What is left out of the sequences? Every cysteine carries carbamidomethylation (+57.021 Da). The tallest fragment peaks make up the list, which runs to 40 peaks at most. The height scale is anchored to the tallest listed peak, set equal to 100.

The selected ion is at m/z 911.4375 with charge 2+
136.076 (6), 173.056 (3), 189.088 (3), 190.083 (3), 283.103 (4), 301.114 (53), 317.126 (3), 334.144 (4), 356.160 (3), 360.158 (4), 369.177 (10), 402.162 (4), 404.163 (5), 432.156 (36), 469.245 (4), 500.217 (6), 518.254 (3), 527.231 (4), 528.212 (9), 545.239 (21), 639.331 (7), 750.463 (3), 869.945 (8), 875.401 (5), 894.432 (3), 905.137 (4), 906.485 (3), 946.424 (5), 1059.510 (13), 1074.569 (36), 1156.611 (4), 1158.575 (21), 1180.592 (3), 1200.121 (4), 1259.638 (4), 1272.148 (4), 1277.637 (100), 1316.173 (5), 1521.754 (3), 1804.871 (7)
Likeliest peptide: DGQMLPGEDEPLHALVT [highly likely, 90%]
Chemical formula: C78H124N20O28S | Precursor error: -0.6 ppm | Matched intensity: 59% | Cleavages seen: 5 of 16 | Source protein: Splicing factor 1 (SF1, Q15637) | Observed mass: 1820.860 Da | Residues the ladder does not order: D1-G2, G7-T17
Ion assignments:
136.076 6 ?
173.056 3 b2+
189.088 3 ?
190.083 3 ?
283.103 4 b3-H2O+
301.114 53 b3+
317.126 3 internal GQM
334.144 4 ?
356.160 3 ?
360.158 4 ?
369.177 10 ?
402.162 4 ?
404.163 5 a4+
432.156 36 b4+
469.245 4 ?
500.217 6 ?
518.254 3 ?
527.231 4 b5-H2O+
528.212 9 b5-NH3+
545.239 21 b5+
639.331 7 y12++
750.463 3 ?
869.945 8 ?
875.401 5 ?
894.432 3 ?
905.137 4 ?
906.485 3 ?
946.424 5 ?
1059.510 13 ?
1074.569 36 ?
1156.611 4 ?
1158.575 21 ?
1180.592 3 y11+
1200.121 4 ?
1259.638 4 y12-H2O+
1272.148 4 ?
1277.637 100 y12+
1316.173 5 ?
1521.754 3 y14+
1804.871 7 ?

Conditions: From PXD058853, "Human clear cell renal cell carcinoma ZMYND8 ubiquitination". Sample source (organism): Homo sapiens. The study asks how the ubiquitin ligase adaptor SPOP modifies ZMYND8 in clear cell renal cell carcinoma and drives mTOR inhibitor resistance. For this dataset, tagged ZMYND8 was co-expressed with ubiquitin and SPOP in 293T cells and immunopurified (anti-HA or anti-Flag) to map ubiquitination sites. Sample conditions: strain: HEK293T; material: cell lysate immunoprecipitate; genotype: overexpression of tagged ZMYND8, ubiquitin and SPOP. Cleavage enzyme: trypsin. Run on LTQ Orbitrap Elite. The software merged each recognised isotope cluster into one peak at charge 1.